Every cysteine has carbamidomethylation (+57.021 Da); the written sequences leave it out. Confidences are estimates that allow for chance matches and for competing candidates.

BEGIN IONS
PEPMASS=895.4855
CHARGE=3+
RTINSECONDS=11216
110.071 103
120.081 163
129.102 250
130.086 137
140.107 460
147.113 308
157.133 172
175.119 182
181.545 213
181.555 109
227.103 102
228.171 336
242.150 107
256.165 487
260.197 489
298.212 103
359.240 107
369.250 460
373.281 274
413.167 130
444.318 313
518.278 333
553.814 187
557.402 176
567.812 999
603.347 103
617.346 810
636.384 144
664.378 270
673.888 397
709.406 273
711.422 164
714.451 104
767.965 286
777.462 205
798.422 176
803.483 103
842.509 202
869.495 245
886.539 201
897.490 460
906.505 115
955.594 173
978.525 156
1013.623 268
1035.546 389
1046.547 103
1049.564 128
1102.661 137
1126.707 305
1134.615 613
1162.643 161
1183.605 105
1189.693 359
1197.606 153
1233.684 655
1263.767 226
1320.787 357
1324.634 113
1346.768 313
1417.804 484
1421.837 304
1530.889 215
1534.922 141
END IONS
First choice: ARQNLSQVPEADSVSFLQELLALR
Certainty: highly likely, 90%
Modifications: none
Error: +2.0 ppm
Explained intensity: 14%
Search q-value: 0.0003
Taxon: Homo sapiens
Neutral mass: 2683.435 Da
Stretches of unproven order: A1-Q7, P9-V14, E19-L21, A22-L23
Fragment assignments:
- 120.081: F immonium
- 175.119: y1
- 359.240: y3
- 714.451: y6
- 798.422: b7
- 842.509: y7
- 869.495: a8
- 897.490: b8
- 955.594: y8
- 1102.661: y9
- 1189.693: y10

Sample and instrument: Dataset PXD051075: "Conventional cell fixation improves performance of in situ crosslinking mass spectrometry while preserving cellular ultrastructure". Species in the dataset: Escherichia coli and Homo sapiens. The sample: strain: A549; material: cells; treatment: 4% formaldehyde fixation; dose: 1 mM labeling reagent; time: 30 min labeling; medium: Ham's F-12K with 10% FBS. The sample was digested using trypsin. The measurements used Orbitrap Eclipse as the mass spectrometer and HCD for fragmentation.